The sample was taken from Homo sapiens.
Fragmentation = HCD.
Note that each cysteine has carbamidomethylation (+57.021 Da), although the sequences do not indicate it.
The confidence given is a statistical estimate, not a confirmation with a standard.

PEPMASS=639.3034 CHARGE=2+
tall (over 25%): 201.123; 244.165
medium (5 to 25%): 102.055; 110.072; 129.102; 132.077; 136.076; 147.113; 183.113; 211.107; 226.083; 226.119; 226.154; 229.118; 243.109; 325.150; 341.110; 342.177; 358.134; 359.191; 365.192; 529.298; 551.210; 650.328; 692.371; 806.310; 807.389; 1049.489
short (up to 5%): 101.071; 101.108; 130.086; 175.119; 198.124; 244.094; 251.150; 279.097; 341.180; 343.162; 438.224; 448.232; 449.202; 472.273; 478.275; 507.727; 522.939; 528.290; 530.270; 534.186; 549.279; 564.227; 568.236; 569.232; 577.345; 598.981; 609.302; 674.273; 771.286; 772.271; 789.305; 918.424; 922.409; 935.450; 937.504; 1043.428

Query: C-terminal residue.
The residue is lysine (K).

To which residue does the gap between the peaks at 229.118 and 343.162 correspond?
The gap comes to 114.044. The residue that fits is asparagine (N), residue mass 114.043.

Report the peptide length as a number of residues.
11 amino acid residues.

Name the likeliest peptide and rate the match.
EVNQDYGLDPK (confident, 99%)

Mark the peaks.
101.071 Q immonium, 101.108 K immonium, 102.055 a1+, 129.102 y1-H2O+, 130.086 y1-NH3+, 136.076 Y immonium, 147.113 y1+, 201.123 a2+, 211.107 b2-H2O+, 226.154 y2-H2O+, 229.118 b2+, 243.109 int(NQ), 244.094 int(QD), 244.165 y2+, 279.097 int(DY), 325.150 b3-H2O+, 341.180 y3-H2O+, 342.177 int(VNQ), 343.162 b3+, 358.134 int(NQD), 359.191 y3+, 449.202 int(DYGL), 472.273 y4+, 529.298 y5+, 568.236 b5-H2O+, 789.305 b7-NH3+, 807.389 y7+, 918.424 y8-NH3+, 935.450 y8+, 1049.489 y9+

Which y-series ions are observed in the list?
y1, y2, y3, y4, y5, y7, y8 and y9.

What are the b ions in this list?
b2 and b3.

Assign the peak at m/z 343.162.
The peak at m/z 343.162 is the ion b3+, which here means the first 3 residues (EVN), charge 1+.